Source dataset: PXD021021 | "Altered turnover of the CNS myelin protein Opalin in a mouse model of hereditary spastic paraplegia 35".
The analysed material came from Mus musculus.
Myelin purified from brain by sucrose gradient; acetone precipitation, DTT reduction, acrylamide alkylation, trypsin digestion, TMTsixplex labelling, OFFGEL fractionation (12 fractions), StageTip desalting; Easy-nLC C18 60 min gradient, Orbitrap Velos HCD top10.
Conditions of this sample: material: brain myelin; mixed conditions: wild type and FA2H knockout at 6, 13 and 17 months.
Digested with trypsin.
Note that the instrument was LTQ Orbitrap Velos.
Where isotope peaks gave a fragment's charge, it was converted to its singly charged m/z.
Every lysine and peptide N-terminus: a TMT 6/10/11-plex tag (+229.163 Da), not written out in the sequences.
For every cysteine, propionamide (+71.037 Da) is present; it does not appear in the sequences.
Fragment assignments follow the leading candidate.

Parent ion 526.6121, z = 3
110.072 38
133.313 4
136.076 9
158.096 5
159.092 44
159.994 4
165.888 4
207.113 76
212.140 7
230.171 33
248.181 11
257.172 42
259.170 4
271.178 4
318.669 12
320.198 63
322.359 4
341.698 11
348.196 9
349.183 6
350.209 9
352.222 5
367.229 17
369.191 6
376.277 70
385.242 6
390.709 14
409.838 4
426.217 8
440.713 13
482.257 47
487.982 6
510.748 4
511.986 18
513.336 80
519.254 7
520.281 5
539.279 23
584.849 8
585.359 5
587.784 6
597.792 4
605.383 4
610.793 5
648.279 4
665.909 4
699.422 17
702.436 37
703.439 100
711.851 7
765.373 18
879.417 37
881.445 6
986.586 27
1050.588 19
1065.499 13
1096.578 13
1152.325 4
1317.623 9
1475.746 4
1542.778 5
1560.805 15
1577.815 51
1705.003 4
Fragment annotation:
y1 376.277
y2 513.336
y2++ 257.172
y3 699.422
y3++ 350.209
y6++ 520.281
y7 1096.578
b1 367.229
b2 482.257
b3 539.279
b4++ 318.669
b5 765.373
b6 879.417
b7 1065.499
y3-NH3++ 341.698
y8-NH3++ 597.792
H immonium 110.072
W immonium 159.092
intact tag 230.171
Candidates, best first:
1) HN[Deamidated]GPENWHK: almost certain, 99%
Explained intensity: 46% | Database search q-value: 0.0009